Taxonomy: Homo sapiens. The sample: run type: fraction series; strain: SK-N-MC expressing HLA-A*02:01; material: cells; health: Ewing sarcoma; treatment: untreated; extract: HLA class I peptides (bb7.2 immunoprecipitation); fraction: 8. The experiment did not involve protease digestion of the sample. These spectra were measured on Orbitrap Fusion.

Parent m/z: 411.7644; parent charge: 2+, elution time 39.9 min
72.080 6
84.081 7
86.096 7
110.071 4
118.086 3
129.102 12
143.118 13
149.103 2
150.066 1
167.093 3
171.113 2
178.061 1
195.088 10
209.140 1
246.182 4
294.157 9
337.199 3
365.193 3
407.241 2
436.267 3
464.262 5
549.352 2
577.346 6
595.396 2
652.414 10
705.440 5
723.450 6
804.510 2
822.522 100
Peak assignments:
72.080  imm. V
84.081  imm. K-NH3
86.096  imm. L/I
110.071  imm. H
118.086  y1
143.118  a2
171.113  b2
246.182  y2
294.157  internal-GHV
337.199  a4
365.193  b4
407.241  internal-IGHV
436.267  a5
464.262  b5
549.352  a6
577.346  b6
595.396  y5
652.414  y6
705.440  b7
822.522  p
ID: GIGHVIKV
Match probability: 99%
Other possibilities: nothing close
PTMs: none
Molecular formula: C38H67N11O9
Calculated mass: 821.5123 Da
Mass error: +2.3 ppm
Bond coverage: 6 of 7
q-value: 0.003